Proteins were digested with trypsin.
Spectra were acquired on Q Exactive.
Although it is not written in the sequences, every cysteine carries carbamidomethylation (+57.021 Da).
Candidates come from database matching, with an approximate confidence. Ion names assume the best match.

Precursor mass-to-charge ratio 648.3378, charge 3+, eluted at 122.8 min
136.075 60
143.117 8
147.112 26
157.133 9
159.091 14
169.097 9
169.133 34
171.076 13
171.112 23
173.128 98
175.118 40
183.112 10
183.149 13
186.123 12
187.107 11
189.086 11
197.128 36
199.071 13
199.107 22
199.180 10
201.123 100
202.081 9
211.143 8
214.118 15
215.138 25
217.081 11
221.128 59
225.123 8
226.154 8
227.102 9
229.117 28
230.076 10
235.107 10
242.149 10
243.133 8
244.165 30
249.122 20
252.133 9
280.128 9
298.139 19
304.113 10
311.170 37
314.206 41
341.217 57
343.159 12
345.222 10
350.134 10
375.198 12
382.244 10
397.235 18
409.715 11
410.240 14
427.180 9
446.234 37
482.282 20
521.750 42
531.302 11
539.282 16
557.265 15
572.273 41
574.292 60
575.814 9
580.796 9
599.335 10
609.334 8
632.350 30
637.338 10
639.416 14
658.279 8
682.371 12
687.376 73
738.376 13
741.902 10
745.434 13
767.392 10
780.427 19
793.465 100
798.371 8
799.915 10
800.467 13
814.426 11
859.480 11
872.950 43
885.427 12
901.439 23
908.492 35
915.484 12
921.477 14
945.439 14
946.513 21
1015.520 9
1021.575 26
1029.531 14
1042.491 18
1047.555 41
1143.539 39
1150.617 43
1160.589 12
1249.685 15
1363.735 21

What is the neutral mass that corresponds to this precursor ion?
Evaluating 3 × (m/z − 1.00728) gives 1941.992 Da.

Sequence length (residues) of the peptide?
Residue count: 17.

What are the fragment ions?
m/z 175.12: y1 +R
m/z 375.20: y3 +AE
m/z 446.23: y4 +A
m/z 574.29: y5 +Q
m/z 687.38: y6 +L
m/z 800.47: y7 +I
m/z 915.48: y8 +D
m/z 1029.53: y9 +N
m/z 741.90: y13²⁺
m/z 872.95: y15²⁺ +FD
m/z 921.48: y16²⁺ +P
m/z 199.11: b2 +TP
m/z 1143.54: b10
m/z 572.27: b10²⁺
m/z 557.27: y5-NH3
m/z 798.37: b7-NH3
m/z 171.11: a2
m/z 343.16: int(NDI)

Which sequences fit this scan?
- TPFDRPTVNDILQAAER | 0.99
Likely also present: SLLAPVNVEIDPTIHGIR [z=3] - b2 201.12, b3 314.21, y3 345.22, y4 482.28, y7 793.47, y8 908.49, y9 1021.58, y10 1150.62, y11 1249.69, y12 1363.74